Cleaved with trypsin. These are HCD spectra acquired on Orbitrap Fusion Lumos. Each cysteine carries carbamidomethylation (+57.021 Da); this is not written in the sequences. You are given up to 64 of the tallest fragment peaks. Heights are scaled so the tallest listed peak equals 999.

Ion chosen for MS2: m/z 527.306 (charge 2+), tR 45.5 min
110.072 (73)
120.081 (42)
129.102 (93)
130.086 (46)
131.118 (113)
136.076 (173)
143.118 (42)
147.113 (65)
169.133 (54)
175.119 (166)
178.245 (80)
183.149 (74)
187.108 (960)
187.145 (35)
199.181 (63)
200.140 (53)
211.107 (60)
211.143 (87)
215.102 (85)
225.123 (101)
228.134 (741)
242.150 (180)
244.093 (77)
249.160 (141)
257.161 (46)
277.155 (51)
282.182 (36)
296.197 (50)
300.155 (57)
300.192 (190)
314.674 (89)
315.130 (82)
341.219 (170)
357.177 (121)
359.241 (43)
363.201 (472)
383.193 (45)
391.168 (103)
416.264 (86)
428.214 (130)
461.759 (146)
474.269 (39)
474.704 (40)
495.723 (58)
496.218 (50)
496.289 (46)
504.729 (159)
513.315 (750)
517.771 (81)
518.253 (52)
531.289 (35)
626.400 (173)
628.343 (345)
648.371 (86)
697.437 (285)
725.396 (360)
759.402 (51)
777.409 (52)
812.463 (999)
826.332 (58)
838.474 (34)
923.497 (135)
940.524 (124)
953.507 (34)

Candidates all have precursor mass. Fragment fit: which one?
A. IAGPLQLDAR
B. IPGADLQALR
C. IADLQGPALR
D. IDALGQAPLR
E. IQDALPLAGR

E. b and y ions matched: 5 for A, 4 for B, 6 for C, 3 for D and 11 for E.

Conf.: very strong, 99%
Identified fragments:
m/z 175.119: y1
m/z 225.123: b2-NH3
m/z 242.150: b2
m/z 257.161: y5++
m/z 282.182: int(ALP)
m/z 300.155: int(DAL)
m/z 315.130: int(QDA)
m/z 357.177: b3
m/z 416.264: y4
m/z 428.214: b4
m/z 461.759: y9-H2O++
m/z 496.289: y5-NH3
m/z 513.315: y5
m/z 626.400: y6
m/z 697.437: y7
m/z 812.463: y8
m/z 923.497: y9-NH3
m/z 940.524: y9